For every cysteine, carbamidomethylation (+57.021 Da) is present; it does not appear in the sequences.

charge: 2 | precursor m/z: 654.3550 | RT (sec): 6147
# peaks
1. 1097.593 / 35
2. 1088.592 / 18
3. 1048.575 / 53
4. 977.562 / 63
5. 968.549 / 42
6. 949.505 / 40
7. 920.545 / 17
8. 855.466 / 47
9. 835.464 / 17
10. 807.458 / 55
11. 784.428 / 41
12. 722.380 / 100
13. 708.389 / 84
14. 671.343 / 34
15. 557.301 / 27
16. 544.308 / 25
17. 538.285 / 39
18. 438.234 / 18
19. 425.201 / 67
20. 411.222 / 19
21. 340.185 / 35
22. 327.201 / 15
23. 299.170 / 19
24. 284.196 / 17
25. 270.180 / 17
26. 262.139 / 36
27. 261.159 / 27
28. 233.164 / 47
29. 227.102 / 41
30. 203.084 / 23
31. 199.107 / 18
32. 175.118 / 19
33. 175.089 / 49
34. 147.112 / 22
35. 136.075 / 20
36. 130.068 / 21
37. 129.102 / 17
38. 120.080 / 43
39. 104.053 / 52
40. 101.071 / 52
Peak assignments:
147.112: y1
262.139: y2
425.201: y3
538.285: y4
708.389: y6
807.458: y7
920.545: y8
977.562: y9
203.084: b2
129.102: y1-18
1088.592: y10-17
544.308: y10-18^2
175.089: a2
270.180: int(GLV)
284.196: int(GLI)
299.170: int(QGL)
327.201: int(GLVG)
101.071: immonium Q
104.053: immonium M
136.075: immonium Y
Likeliest peptide: MAQGLVGLIYDK
How sure: very high
PTMs: none
Elemental formula: C59H98N14O17S
Error: -0.0 ppm
Bonds covered: 9 of 11
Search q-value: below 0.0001
Precursor neutral mass: 1306.695 Da
Stretches of unproven order: M1-A2, G7-L8
Looks chimeric with: FIVNLPSYTVR, 2+, precursor 654.87. Ions: y1 175.118, b2 261.159, y6 722.380, y7 835.464, y8 949.505, y9 1048.575

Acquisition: The sample material stems from Mytilus edulis. Conditions of this sample: material: digestive gland mitochondria; extract: phosphoprotein enrichment; treatment: hypoxia-reoxygenation (10 min anoxia, 15 min reoxygenation). The digest was prepared with trypsin. Analysis was carried out on Q Exactive.